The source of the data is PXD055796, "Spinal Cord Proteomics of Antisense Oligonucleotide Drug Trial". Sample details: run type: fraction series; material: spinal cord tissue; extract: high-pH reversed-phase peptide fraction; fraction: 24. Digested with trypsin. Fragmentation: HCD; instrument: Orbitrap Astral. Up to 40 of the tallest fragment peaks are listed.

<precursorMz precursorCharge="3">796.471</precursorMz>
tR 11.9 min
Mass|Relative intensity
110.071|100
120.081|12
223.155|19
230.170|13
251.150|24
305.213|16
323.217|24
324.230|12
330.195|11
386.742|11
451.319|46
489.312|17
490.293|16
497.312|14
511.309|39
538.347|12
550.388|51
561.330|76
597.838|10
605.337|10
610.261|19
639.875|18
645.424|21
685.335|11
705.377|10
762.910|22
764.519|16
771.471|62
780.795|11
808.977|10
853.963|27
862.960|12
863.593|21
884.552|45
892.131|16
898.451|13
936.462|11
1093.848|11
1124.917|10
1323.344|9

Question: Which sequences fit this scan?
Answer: (tmtpro)-NAAPILHLSGMDVTIVK(tmtpro) 99%

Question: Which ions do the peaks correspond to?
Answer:
| m/z | ion |
|---|---|
| 110.071 | immonium H |
| 223.155 | internal LH-28 |
| 251.150 | internal LH |
| 305.213 | intact tag |
| 324.230 | internal PIL |
| 451.319 | y1 |
| 490.293 | b2 |
| 511.309 | b7^2+ |
| 550.388 | y2 |
| 561.330 | b3 |
| 639.875 | b10^2+ |
| 762.910 | b12^2+ |
| 764.519 | y4 |
| 771.471 | b5 |
| 808.977 | y12^2+ |
| 853.963 | b14-18^2+ |
| 862.960 | b14^2+ |
| 863.593 | y5 |
| 884.552 | b6 |

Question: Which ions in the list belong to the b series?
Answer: b2, b3, b5, b6, b7, b10, b12 and b14.

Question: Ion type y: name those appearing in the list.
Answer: y1, y2, y4, y5 and y12.